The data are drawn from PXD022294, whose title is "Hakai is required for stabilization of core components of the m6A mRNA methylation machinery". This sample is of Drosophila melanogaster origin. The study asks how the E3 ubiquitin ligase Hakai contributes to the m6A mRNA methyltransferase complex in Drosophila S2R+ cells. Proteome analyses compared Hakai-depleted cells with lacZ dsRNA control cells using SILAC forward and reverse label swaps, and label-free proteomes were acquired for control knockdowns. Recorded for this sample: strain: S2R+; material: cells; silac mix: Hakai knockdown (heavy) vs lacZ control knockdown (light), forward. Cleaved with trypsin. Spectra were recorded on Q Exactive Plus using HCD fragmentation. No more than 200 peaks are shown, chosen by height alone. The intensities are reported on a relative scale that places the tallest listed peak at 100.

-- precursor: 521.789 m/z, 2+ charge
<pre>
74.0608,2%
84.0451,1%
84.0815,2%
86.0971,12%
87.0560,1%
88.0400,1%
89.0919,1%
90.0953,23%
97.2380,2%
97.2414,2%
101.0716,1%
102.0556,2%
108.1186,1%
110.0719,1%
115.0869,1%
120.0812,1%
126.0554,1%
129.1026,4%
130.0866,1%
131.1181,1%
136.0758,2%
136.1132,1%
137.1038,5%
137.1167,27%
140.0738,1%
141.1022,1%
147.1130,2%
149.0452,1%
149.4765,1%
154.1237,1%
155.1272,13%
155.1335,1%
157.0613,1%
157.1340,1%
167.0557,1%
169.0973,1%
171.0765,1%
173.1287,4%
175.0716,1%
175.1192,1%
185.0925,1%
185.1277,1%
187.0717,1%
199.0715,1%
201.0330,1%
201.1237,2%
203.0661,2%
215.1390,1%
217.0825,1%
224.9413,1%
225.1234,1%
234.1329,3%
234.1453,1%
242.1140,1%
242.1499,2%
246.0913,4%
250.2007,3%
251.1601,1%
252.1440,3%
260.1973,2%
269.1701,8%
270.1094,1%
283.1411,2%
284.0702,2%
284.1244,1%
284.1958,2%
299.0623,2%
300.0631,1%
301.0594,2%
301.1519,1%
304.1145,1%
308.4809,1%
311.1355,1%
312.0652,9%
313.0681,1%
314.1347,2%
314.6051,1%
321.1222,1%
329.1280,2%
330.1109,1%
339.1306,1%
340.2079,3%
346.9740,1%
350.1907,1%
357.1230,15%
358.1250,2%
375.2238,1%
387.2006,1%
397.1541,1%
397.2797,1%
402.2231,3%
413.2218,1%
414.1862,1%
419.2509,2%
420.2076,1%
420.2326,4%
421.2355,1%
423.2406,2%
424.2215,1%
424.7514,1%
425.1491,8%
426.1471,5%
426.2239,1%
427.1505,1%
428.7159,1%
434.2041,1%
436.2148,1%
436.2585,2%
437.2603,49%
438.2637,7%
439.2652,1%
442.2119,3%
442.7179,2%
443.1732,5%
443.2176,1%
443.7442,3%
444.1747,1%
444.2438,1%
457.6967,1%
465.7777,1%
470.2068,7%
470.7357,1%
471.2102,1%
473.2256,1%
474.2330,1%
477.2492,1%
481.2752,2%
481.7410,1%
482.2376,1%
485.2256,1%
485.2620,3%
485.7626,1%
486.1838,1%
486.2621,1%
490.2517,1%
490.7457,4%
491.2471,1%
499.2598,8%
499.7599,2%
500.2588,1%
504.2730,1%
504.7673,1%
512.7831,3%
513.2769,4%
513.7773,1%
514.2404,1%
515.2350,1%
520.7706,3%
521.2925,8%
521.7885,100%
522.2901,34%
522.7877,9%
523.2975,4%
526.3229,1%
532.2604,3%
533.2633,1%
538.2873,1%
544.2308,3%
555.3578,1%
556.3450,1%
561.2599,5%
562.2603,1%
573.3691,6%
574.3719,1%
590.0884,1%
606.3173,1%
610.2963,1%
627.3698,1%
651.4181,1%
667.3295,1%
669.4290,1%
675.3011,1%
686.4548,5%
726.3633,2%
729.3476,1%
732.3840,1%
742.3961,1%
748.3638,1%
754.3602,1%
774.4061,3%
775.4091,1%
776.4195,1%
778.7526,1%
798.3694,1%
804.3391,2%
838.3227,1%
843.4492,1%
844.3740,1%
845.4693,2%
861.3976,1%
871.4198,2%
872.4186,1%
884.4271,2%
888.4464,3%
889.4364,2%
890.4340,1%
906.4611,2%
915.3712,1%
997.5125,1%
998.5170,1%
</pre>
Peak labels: 84.0451 = imm(Q-NH3), 86.0971 = imm(L/I), 87.0560 = imm(N), 101.0716 = imm(Q), 137.1167 = y1-H2O, 155.1272 = y1, 251.1601 = y2-H2O, 252.1440 = y2-NH3, 269.1701 = y2, 283.1411 = internal PAN, 329.1280 = a2, 340.2079 = y3, 357.1230 = b2, 358.1250 = b2+i, 419.2509 = y4-H2O, 420.2326 = y4-NH3, 421.2355 = y4-NH3+i, 436.2148 = b7-NH3^2, 437.2603 = y4, 438.2637 = y4+i, 439.2652 = y4+2i, 442.2119 = a3, 443.2176 = a3+i, 470.2068 = b3, 471.2102 = b3+i, 512.7831 = precursor-H2O^2, 513.2769 = precursor-NH3^2, 513.7773 = precursor-NH3^2+i, 521.7885 = precursor^2, 522.2901 = precursor^2+i, 522.7877 = precursor^2+2i, 556.3450 = y5-NH3, 573.3691 = y5, 574.3719 = y5+i, 606.3173 = b4, 669.4290 = y6-NH3, 686.4548 = y6, 774.4061 = b6, 775.4091 = b6+i, 776.4195 = b6+2i, 871.4198 = b7-NH3, 872.4186 = b7-NH3+i, 888.4464 = b7
Proposed sequence: C[Nethylmaleimide]QLK[Label:13C(6)15N(2)]PANK[Label:13C(6)15N(2)] (99%)
Modifications: N-ethylmaleimide on C1, a heavy SILAC label on K4 and a heavy SILAC label on K8
Formula: C32[13C]12H75N9[15N]4O13S
Bonds covered: 6 of 7
Source protein: Replication protein A 70 kDa DNA-binding subunit (RPA1, Q24492)
Organism: Drosophila melanogaster